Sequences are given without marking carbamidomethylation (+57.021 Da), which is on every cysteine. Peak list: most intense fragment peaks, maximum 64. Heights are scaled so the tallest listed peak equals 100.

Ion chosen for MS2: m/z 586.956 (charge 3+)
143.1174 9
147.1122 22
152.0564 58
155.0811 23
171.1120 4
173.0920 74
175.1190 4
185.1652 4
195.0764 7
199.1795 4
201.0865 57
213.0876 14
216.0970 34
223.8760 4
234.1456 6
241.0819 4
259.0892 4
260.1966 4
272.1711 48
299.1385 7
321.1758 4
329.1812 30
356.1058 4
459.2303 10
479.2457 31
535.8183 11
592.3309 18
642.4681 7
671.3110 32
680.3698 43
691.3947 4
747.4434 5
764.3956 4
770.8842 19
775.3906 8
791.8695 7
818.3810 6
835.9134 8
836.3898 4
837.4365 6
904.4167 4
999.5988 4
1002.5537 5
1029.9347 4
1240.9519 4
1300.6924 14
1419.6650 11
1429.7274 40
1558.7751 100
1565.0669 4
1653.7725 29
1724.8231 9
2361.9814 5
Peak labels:
147.1122 y1
260.1966 y2
642.4681 y5
999.5988 y8
535.8183 y9^2
1300.6924 y11
1429.7274 y12
1558.7751 y13
201.0865 b2
770.8842 y13-H2O^2
835.9134 y14-NH3^2
173.0920 a2
Top hit: AEEEDDAQNDIRLLK (0.99)
Elemental formula: C72H119N21O30
Bonds covered: 8 of 14
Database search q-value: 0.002

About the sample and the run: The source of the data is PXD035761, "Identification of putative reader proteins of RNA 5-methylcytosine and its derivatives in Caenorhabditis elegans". The biological source of the sample is Caenorhabditis elegans. Conditions of this sample: material: whole worm lysate, RNA bait pulldown; time: gravid adult; medium: NGM plates with E. coli HB101. Proteins were subjected to digestion with trypsin. Data were collected on Q Exactive. Note that fragments of known charge are reported as if singly charged.